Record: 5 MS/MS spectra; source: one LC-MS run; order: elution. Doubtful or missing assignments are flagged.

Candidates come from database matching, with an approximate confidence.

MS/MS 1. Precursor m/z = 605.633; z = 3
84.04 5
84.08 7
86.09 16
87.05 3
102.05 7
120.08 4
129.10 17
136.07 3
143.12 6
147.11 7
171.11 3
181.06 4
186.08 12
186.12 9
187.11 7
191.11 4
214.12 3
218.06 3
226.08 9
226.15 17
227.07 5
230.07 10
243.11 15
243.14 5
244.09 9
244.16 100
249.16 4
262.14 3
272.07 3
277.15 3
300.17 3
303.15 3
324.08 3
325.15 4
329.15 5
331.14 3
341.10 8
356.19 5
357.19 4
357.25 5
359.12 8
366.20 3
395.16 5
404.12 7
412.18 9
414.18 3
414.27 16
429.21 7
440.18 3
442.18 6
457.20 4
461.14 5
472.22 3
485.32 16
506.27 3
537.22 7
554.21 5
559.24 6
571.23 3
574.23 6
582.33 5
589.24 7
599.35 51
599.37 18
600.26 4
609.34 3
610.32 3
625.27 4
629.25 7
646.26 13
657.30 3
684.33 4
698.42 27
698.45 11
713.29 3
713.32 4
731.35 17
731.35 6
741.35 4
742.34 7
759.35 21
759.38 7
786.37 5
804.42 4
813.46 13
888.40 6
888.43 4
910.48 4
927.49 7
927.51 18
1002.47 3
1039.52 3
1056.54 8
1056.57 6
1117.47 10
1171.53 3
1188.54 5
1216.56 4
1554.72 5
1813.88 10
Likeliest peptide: GKNEC(+57.02)GIENDVNAGIPK (99%)
Formula: C74H123N23O28S; Bonds covered: 15 of 16; Precursor neutral mass: 1813.877 Da
Assigned peaks: imm E-18 84.04, imm L/I 86.09, imm N 87.05, internal GI-28 143.12, y1 147.11, internal GI 171.11, b2 186.12, internal C(+57.02)G 218.06, internal NE-18 226.08, y2-18 226.15, internal NAG 243.11, internal IE 243.14, internal NE 244.09, y2 244.16, b3 300.17, internal NDV 329.15, internal C(+57.02)GI 331.14, internal NAGI 356.19, y3 357.25, internal END 359.12, internal NEC(+57.02) 404.12, b4-17 412.18, y4 414.27, b4 429.21, internal NEC(+57.02)G 461.14, y5 485.32, b10(2+) 559.24, b5-18 571.23, y6-17 582.33, b5 589.24, y6 599.35, b11-17(2+) 600.26, b6-17 629.25, b6 646.26, b12-17(2+) 657.30, y7 698.42, a7 731.35, b7-18 741.35, b7-17 742.34, b7 759.35, b15(2+) 786.37, y8 813.46, b8 888.40, y9-17 910.48, y9 927.49, b9 1002.47, y10-17 1039.52, y10 1056.54, b10 1117.47, a11 1188.54, b11 1216.56, b15-17 1554.72

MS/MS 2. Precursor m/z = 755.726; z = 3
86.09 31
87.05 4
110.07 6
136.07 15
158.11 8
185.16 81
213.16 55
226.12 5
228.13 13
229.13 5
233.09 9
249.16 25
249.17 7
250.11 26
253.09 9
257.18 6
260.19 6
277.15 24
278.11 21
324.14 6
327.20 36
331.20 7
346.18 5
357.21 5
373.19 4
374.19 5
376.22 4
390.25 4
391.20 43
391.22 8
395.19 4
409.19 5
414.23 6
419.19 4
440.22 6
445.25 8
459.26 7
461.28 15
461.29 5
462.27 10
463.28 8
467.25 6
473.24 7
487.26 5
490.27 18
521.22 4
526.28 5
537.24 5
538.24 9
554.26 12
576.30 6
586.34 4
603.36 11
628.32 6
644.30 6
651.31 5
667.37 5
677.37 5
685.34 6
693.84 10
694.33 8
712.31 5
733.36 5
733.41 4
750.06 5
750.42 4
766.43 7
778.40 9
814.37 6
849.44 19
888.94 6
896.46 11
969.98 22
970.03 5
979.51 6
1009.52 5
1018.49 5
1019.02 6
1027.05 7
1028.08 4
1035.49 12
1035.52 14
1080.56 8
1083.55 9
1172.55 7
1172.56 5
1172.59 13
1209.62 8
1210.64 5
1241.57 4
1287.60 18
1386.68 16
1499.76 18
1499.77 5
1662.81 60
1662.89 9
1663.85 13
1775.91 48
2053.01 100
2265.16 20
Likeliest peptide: VLNYLYIVDHGEATTDSNLK (99%)
Formula: C101H157N25O34; Bonds covered: 16 of 19; Precursor neutral mass: 2264.156 Da
Assigned peaks: imm H 110.07, a2 185.16, b2 213.16, internal LN 228.13, y2 260.19, internal YL 277.15, internal NY 278.11, b3 327.20, y3-17 357.21, internal YIV 376.22, internal LYI 390.25, internal LNY 391.20, internal VDHG 409.19, y4 461.28, a4 462.27, b4-17 473.24, b4 490.27, internal NYLY 554.26, y5 576.30, b5-17 586.34, b5 603.36, y12(2+) 644.30, y6 677.37, y13-17(2+) 685.34, y13(2+) 693.84, p-17(3+) 750.06, b6 766.43, y7 778.40, y8 849.44, y17(2+) 969.98, y10-17 1018.49, y10 1035.49, y19(2+) 1083.55, y11 1172.56, y12 1287.60, y13 1386.68, y14 1499.76, y15 1662.81, y16 1775.91, y18 2053.01, p 2265.16

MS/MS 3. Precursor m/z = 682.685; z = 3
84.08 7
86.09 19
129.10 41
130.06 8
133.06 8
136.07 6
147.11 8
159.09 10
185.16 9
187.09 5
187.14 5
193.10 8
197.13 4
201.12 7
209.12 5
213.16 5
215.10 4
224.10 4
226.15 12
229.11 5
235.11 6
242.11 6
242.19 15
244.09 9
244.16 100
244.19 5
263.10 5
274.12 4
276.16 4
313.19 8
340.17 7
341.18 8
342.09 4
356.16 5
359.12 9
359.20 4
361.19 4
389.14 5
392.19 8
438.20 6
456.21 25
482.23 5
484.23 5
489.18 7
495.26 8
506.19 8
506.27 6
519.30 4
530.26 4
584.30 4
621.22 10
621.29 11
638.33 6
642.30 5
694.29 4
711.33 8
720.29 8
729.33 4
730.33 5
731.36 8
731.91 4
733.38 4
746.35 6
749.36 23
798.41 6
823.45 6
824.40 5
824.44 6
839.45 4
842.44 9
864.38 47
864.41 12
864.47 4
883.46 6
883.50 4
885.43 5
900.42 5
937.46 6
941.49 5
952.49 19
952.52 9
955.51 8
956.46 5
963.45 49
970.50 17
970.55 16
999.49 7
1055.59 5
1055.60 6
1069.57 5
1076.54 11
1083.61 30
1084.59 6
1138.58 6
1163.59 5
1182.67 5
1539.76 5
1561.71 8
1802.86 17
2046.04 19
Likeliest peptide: IKPGSVDWSLVDQDFDPK (99%)
Formula: C93H140N22O30; Bonds covered: 11 of 17; Precursor neutral mass: 2045.033 Da
Assigned peaks: a1 86.09, y1 147.11, imm W 159.09, internal VD 215.10, y2-18 226.15, internal DF-28 235.11, internal PGS 242.11, b2 242.19, internal DQ 244.09, y2 244.16, internal DF 263.10, internal WS 274.12, y3-18 341.18, internal DQD 359.12, y3 359.20, internal PGSVD 456.21, y8(2+) 482.23, internal DQDF 506.19, y4 506.27, y9-17(2+) 530.26, y5 621.29, internal PGSVDW 642.30, y6-18 731.36, y6 749.36, y7 864.38, b8 883.46, b17-18(2+) 941.49, b9-18 952.49, y8 963.45, b9 970.50, a10 1055.60, y9 1076.54, b10 1083.61, y10 1163.59, b11 1182.67, b16 1802.86, p 2046.04

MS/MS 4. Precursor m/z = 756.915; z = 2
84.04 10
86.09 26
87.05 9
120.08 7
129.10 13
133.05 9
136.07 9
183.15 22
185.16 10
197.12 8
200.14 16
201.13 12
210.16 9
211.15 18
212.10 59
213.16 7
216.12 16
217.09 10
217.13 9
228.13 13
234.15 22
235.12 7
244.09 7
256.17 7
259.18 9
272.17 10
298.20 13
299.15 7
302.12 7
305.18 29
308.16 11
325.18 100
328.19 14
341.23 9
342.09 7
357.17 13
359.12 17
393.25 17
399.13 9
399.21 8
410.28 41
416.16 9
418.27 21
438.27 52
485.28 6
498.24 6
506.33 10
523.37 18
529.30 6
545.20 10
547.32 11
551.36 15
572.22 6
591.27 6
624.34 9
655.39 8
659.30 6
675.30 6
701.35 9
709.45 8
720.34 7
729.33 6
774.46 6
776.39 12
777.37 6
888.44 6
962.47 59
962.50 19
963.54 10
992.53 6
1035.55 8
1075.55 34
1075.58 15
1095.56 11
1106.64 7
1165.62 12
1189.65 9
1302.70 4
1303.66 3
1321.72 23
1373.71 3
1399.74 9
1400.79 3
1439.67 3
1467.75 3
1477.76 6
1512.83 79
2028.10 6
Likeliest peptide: LPNLIWDNELASK (99%)
Formula: C69H109N17O21; Bonds covered: 10 of 12; Precursor neutral mass: 1511.815 Da
Assigned peaks: imm E-18 84.04, imm N 87.05, a2 183.15, b2 211.15, y2 234.15, y3 305.18, b3-17 308.16, b3 325.18, internal DNE 359.12, a4 410.28, internal WDN 416.16, y4 418.27, b4 438.27, a5 523.37, y5-18 529.30, internal WDNE 545.20, y5 547.32, b5 551.36, y7 776.39, y8 962.47, y9 1075.55, b9 1095.56, y11 1302.70, y12 1399.74, p 1512.83

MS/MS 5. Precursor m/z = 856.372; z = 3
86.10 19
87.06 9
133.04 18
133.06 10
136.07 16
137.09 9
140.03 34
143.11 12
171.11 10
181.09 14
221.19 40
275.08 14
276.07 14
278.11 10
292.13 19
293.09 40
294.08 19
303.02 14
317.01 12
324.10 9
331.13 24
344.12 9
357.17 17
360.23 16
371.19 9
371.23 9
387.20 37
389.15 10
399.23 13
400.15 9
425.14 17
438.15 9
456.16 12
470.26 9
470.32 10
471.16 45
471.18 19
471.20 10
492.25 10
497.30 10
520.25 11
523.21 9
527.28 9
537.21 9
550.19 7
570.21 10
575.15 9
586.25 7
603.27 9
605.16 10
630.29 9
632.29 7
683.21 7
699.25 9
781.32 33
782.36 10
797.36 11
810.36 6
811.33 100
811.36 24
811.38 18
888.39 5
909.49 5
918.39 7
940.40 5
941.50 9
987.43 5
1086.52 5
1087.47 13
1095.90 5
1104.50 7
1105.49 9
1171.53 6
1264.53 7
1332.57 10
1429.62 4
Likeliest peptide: unknown
Precursor neutral mass: 2566.094 Da

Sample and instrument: Organism: Schistosoma haematobium. The sample: run type: fraction series; strain: Egyptian strain; extract: OFFGEL fraction, trypsin digest; fraction: 4. The peptides result from digestion with trypsin. The instrument in this experiment was TripleTOF 5600.